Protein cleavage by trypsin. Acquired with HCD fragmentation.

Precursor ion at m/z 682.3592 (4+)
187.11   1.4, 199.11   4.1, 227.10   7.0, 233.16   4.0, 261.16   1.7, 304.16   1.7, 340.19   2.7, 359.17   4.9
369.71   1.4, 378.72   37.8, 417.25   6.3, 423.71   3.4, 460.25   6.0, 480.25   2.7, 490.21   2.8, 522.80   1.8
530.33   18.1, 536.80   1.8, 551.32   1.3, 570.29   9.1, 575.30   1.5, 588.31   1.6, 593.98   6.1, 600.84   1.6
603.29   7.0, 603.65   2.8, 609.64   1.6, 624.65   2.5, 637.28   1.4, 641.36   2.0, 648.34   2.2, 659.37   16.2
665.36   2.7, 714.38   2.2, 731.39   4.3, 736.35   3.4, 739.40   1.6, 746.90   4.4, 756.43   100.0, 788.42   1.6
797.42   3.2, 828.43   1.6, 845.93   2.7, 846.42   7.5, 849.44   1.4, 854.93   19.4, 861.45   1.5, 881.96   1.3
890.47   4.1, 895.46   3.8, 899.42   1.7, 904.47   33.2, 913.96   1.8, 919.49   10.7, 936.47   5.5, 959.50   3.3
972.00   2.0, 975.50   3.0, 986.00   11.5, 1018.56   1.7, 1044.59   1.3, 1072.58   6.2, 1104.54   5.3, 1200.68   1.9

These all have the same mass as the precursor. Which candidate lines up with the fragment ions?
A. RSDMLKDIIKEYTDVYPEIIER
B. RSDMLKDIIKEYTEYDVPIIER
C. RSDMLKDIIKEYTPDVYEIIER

A - RSDMLKDIIKEYTDVYPEIIER. b and y ion matches: 29 for A, 19 for B and 21 for C.

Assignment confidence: firm, 99%
Peak annotations: [(199.11, "internal PE-CO"), (227.10, "internal PE"), (304.16, "y2"), (340.19, "internal PEI"), (359.17, "b3"), (369.71, "y6-H2O(2+)"), (378.72, "y6(2+)"), (417.25, "y3"), (423.71, "b7(2+)"), (460.25, "y7(2+)"), (480.25, "b8(2+)"), (490.21, "b4"), (530.33, "y4"), (536.80, "b9(2+)"), (570.29, "b14(3+)"), (575.30, "a5"), (600.84, "b10(2+)"), (603.29, "b5"), (641.36, "y5-H2O"), (659.37, "y5"), (665.36, "b11(2+)"), (731.39, "b6"), (739.40, "y6-NH3"), (746.90, "b12(2+)"), (756.43, "y6"), (788.42, "b13-H2O(2+)"), (797.42, "b13(2+)"), (828.43, "y20(3+)"), (845.93, "b14-H2O(2+)"), (846.42, "b7"), (854.93, "b14(2+)"), (895.46, "b15-H2O(2+)"), (904.47, "b15(2+)"), (919.49, "y7"), (959.50, "b8"), (986.00, "b16(2+)"), (1018.56, "y8"), (1044.59, "a9"), (1072.58, "b9"), (1200.68, "b10")]